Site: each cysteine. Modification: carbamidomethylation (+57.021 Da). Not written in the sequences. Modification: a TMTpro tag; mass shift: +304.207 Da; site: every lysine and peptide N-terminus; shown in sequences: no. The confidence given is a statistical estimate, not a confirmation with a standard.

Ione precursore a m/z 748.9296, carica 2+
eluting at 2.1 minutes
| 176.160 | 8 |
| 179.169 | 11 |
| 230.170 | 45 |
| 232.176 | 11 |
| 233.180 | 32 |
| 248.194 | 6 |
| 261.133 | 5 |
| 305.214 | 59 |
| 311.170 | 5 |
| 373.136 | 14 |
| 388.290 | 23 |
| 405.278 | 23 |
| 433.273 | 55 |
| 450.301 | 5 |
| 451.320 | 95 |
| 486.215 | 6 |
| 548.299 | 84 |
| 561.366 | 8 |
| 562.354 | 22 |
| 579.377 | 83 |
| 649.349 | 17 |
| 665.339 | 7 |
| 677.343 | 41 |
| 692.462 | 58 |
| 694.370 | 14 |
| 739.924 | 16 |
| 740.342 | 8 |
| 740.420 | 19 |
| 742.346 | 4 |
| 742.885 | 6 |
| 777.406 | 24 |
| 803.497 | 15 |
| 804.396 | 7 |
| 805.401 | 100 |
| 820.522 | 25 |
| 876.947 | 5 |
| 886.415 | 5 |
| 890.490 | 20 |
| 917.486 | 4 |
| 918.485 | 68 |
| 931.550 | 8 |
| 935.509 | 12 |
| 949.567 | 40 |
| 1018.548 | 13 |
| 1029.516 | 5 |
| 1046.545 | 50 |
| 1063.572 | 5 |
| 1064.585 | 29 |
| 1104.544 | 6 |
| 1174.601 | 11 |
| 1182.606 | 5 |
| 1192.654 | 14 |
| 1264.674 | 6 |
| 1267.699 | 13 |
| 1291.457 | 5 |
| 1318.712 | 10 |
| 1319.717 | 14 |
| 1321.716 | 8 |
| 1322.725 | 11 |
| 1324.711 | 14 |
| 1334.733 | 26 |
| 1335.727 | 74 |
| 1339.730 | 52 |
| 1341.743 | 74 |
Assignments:
451.320 → y1+ +K
579.377 → y2+ +Q
692.462 → y3+ +L
820.522 → y4+ +Q
949.567 → y5+ +E
1064.585 → y6+ +D
433.273 → b1+ +Q
548.299 → b2+ +D
677.343 → b3+ +E
805.401 → b4+ +Q
918.485 → b5+ +L
1046.545 → b6+ +Q
561.366 → y2-H2O+
562.354 → y2-NH3+
803.497 → y4-NH3+
931.550 → y5-H2O+
1029.516 → b6-NH3+
405.278 → a1+
649.349 → a3+
777.406 → a4+
890.490 → a5+
1018.548 → a6+
739.924 → p-H2O++
740.420 → p-NH3++
373.136 → int. DEQ
305.214 → intact tag
Interpretation: QDEQLQK
Confidence in the match: confident
Other contenders: nothing close
Modified residues: only the fixed ones
Elemental formula: C52[13C]14H111N13[15N]4O21
Theoretical neutral mass: 1495.8492 Da
Precursor mass error: -3.0 ppm
Intensity explained: 63%
Cleavages seen: 6 of 6
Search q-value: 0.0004
Organism: Homo sapiens
Measured neutral mass: 1495.845 Da

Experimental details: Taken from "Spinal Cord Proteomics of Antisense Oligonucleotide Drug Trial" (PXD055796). Biological source: Homo sapiens. Protease: trypsin. Tandem mass spectra were obtained on Orbitrap Astral by means of HCD fragmentation.